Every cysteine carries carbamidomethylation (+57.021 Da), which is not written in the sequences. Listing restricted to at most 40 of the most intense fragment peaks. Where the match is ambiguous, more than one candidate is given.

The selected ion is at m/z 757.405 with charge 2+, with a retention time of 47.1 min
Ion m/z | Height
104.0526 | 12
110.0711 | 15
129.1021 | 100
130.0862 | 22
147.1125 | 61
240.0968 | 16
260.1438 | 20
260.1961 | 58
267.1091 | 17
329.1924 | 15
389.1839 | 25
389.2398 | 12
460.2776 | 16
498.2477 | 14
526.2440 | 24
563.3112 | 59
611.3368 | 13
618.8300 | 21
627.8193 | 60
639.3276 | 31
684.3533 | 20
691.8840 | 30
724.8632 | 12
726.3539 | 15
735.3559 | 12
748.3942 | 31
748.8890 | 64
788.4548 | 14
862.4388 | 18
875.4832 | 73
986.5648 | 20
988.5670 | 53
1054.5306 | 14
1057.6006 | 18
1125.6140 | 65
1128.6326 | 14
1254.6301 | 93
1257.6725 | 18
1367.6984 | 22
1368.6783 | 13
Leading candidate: MKEHLSNTLAEIK
Estimated probability: 99%
Molecular formula: C65H112N18O21S
Monoisotopic mass: 1512.7970 Da
Share of listed intensity explained: 89%
Cleavages seen: 10 of 12
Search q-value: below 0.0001
Species: Bacteroides intestinalis
Observed mass: 1512.795 Da
Peak annotations: 104.05 [imm. M] | 110.07 [imm. H] | 129.10 [y1-H2O] | 130.09 [y1-NH3] | 147.11 [y1] | 260.14 [b2] | 260.20 [y2] | 267.11 [int. EH] | 329.19 [y6-NH3^2] | 389.18 [b3] | 389.24 [y3] | 460.28 [y4] | 498.25 [a4] | 526.24 [b4] | 563.31 [y10^2] | 611.34 [a5] | 618.83 [y11-H2O^2] | 627.82 [b11^2] | 639.33 [b5] | 684.35 [b12^2] | 691.88 [y12^2] | 726.35 [b6] | 748.39 [prec-H2O^2] | 748.89 [prec-NH3^2] | 788.45 [y7] | 875.48 [y8] | 988.57 [y9] | 1054.53 [b9] | 1125.61 [y10] | 1254.63 [b11] | 1367.70 [b12]

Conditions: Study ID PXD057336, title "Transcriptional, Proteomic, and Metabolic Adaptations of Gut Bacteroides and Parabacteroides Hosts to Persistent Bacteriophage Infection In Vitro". Proteolysis: trypsin. The mass spectrometer used was Orbitrap Exploris 480, with HCD as the fragmentation method.